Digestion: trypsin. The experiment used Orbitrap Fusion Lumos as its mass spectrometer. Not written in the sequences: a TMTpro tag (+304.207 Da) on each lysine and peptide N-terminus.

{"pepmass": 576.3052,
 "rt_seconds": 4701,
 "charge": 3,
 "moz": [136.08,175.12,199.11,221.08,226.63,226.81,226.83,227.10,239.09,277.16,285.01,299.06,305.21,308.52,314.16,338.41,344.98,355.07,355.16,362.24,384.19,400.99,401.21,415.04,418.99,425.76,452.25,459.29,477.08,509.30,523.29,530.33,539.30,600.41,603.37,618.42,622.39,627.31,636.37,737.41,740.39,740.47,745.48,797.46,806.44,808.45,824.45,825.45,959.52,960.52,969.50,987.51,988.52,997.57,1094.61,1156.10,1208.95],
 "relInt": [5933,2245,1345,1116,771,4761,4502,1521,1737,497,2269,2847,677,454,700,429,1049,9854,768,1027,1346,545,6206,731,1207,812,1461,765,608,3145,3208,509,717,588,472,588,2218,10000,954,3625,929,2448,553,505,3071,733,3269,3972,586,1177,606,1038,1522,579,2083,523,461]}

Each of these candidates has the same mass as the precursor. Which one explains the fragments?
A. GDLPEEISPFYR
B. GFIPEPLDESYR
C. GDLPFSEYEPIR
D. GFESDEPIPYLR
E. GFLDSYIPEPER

Which one? E, GFLDSYIPEPER.

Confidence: very strong
Ions assigned: 136.08 (immonium Y), 175.12 (y1), 199.11 (int(PE-CO)), 227.10 (int(PE)), 305.21 (cleaved tag), 314.16 (y5++), 362.24 (b1), 384.19 (y3-NH3), 401.21 (y3), 509.30 (b2), 622.39 (b3), 627.31 (y5), 737.41 (b4), 740.39 (y6), 806.44 (b5-H2O), 824.45 (b5), 959.52 (a6), 969.50 (b6-H2O), 987.51 (b6)